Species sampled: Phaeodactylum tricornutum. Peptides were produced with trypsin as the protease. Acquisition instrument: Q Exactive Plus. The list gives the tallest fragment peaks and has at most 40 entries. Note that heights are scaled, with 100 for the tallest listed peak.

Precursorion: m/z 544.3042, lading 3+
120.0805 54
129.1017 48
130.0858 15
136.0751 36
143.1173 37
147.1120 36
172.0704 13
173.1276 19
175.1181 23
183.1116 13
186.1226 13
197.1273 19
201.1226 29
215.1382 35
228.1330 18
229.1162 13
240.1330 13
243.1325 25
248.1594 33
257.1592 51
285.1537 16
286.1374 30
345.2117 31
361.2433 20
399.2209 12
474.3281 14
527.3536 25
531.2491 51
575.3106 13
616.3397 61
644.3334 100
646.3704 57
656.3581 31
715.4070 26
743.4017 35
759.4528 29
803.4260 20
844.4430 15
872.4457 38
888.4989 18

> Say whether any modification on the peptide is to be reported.
Negative.

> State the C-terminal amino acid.
Lysine, symbol K.

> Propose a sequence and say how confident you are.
{"RTESGLVEIGDIITK": "99%"}

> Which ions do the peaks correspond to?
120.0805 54 n/a
129.1017 48 y1-H2O
130.0858 15 y1-NH3
136.0751 36 n/a
143.1173 37 n/a
147.1120 36 y1
172.0704 13 n/a
173.1276 19 n/a
175.1181 23 n/a
183.1116 13 n/a
186.1226 13 n/a
197.1273 19 n/a
201.1226 29 n/a
215.1382 35 n/a
228.1330 18 n/a
229.1162 13 n/a
240.1330 13 n/a
243.1325 25 n/a
248.1594 33 y2
257.1592 51 n/a
285.1537 16 n/a
286.1374 30 internal IGD
345.2117 31 n/a
361.2433 20 y3
399.2209 12 internal GLVE
474.3281 14 y4
527.3536 25 n/a
531.2491 51 b5
575.3106 13 n/a
616.3397 61 a6
644.3334 100 b6
646.3704 57 y6
656.3581 31 n/a
715.4070 26 a7
743.4017 35 b7
759.4528 29 y7
803.4260 20 n/a
844.4430 15 a8
872.4457 38 b8
888.4989 18 y8

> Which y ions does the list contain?
y1, y2, y3, y4, y6, y7 and y8.

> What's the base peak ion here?
The ion b6 gives the peak at m/z 644.3334; it corresponds to the first 6 residues (RTESGL), charge 1+.

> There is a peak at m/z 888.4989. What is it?
The annotation at m/z 888.4989 is y8, which stands for the last 8 residues (EIGDIITK), charge 1+.

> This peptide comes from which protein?
PDZ domain-containing protein (PTTT1_LOCUS6723, A0A8J9WZH8), residues 376 to 390.